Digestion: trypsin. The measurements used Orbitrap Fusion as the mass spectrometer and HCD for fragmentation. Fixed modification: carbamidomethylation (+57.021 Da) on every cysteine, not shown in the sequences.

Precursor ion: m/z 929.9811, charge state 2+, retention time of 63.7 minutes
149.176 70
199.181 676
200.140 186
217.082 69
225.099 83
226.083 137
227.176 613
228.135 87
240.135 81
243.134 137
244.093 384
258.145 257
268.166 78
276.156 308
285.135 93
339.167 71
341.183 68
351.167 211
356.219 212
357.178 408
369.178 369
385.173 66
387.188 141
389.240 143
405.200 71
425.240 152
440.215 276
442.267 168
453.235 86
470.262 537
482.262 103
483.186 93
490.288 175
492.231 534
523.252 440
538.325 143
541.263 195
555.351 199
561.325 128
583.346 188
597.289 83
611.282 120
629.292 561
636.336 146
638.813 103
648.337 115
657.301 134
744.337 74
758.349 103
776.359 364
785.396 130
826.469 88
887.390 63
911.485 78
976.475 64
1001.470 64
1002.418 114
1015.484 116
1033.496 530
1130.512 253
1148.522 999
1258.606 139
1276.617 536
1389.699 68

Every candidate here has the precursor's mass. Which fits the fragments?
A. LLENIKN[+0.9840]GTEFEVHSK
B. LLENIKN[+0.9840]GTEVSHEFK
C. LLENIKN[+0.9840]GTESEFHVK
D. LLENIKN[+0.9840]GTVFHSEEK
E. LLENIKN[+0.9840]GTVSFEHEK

D fits best. Matched b and y ions stand at 11 for A, 11 for B, 11 for C, 16 for D and 13 for E.

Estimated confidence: 99%
Peaks accounted for: 1148.522 y_10, 199.181 a_2, 227.176 b_2, 629.292 y_5, 470.262 b_4, 1276.617 y_11, 492.231 y_4, 1033.496 y_9, 357.178 int. LEN, 244.093 int. EN, 776.359 y_6, 276.156 y_2, 258.145 y_2-H2O, 1130.512 y_10-H2O, 356.219 b_3, 555.351 a_5, 583.346 b_5, 200.140 int. NI-CO, 442.267 a_4, 387.188 y_3-H2O, 1258.606 y_11-H2O, 226.083 int. EN-H2O, 243.134 int. LE, 611.282 y_5-H2O, 1015.484 y_9-H2O, 638.813 y_11++, 758.349 y_6-H2O, 285.135 int. FH, 483.186 int. HSEE, 826.469 b_7, 228.135 int. NI, 453.235 b_4-NH3, 225.099 int. HS, 405.200 y_3, 339.167 int. LEN-H2O, 217.082 int. SE, 1389.699 y_12, 976.475 y_8